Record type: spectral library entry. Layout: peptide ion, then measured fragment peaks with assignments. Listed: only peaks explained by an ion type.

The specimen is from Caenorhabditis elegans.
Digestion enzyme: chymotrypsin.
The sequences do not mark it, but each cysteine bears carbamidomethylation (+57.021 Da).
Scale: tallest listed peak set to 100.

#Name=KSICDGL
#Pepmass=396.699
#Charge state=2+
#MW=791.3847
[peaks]
86.096   100 (immonium L/I); 132.102   57 (y1); 133.043   30 (immonium C(cam)); 189.123   23 (y2); 216.134   14 (b2)
311.208   18 (b3-H2O); 329.218   25 (b3); 333.086   26 (internal-CDG); 489.249   15 (b4)
Conf.: almost certain, 99%

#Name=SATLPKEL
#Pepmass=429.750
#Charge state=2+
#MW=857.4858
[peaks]
131.082   64 (a2); 159.077   33 (b2); 173.092   3 (internal-AT); 226.155   100 (internal-PK); 240.135   7 (internal-KE-H2O)
242.114   29 (b3-H2O); 258.145   3 (internal-KE); 260.124   19 (b3); 339.240   4 (internal-LPK); 373.209   8 (b4)
389.240   23 (y3); 440.287   3 (internal-TLPK); 468.282   10 (y4-H2O); 486.293   80 (y4); 599.378   6 (y5)
709.389   54 (b7-H2O)
Conf.: almost certain, 99%

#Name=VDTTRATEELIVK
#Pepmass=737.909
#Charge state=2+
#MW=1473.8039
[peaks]
129.102   17 (y1-H2O); 130.086   11 (y1-NH3); 147.113   23 (y1); 215.103   4 (b2); 228.171   5 (y2-H2O)
246.181   32 (y2); 359.266   6 (y3); 437.717   2 (b8++); 472.350   4 (y4); 493.233   7 (b9-H2O++)
573.300   2 (b5); 644.337   2 (b6); 745.383   2 (b7); 846.431   2 (a8); 874.428   14 (b8)
975.476   7 (a9); 1003.470   100 (b9); 1088.558   19 (a10); 1116.554   99 (b10); 1201.642   41 (a11)
1229.640   54 (b11); 1260.718   13 (y11); 1300.711   19 (a12); 1328.707   15 (b12)
Conf.: almost certain, 99%